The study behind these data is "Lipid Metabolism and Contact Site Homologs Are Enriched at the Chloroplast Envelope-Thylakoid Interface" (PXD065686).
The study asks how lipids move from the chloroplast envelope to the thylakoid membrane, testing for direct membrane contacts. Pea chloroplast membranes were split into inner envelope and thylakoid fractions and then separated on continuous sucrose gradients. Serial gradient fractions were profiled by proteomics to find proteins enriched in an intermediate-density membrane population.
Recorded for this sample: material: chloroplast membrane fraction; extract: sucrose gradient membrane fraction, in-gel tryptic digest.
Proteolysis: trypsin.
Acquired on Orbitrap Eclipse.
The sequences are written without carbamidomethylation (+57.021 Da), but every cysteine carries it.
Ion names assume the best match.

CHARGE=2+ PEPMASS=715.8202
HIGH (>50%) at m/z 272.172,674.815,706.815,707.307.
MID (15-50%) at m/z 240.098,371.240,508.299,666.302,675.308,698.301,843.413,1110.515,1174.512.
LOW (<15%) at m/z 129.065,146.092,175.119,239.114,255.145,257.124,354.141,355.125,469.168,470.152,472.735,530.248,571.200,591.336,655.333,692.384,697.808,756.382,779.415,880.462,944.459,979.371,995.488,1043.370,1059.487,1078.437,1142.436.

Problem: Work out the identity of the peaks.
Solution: 175.119 y1 +R; 272.172 y2 +P; 371.240 y3 +V; 508.299 y4 +H; 655.333 y5 +M[Oxidation]; 756.382 y6 +T; 843.413 y7 +S; 944.459 y8 +T; 472.735 y8++; 1059.487 y9 +D; 530.248 y9++; 1174.512 y10 +D; 257.124 b2 +QQ; 255.145 y2-NH3; 591.336 y5-CH4SO; 692.384 y6-CH4SO; 779.415 y7-CH4SO; 880.462 y8-CH4SO; 995.488 y9-CH4SO; 1110.515 y10-CH4SO; 239.114 b2-H2O; 240.098 b2-NH3; 354.141 b3-H2O; 355.125 b3-NH3; 469.168 b4-H2O; 470.152 b4-NH3; 571.200 b5-NH3; 1043.370 b9-NH3; 1142.436 b10-NH3; 706.815 precursor-H2O++; 707.307 precursor-NH3++

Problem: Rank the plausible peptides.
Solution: QQDDTSTM[Oxidation]HVPR
Confidence: secure
Other possibilities: none

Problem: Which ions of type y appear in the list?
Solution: y1, y2, y3, y4, y5, y6, y7, y8, y9 and y10.

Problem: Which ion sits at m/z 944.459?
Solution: m/z: 944.459 | Ion: y8 | Description: the last 8 residues (TSTMHVPR), charge 1+

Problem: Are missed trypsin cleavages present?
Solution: No missed cleavages.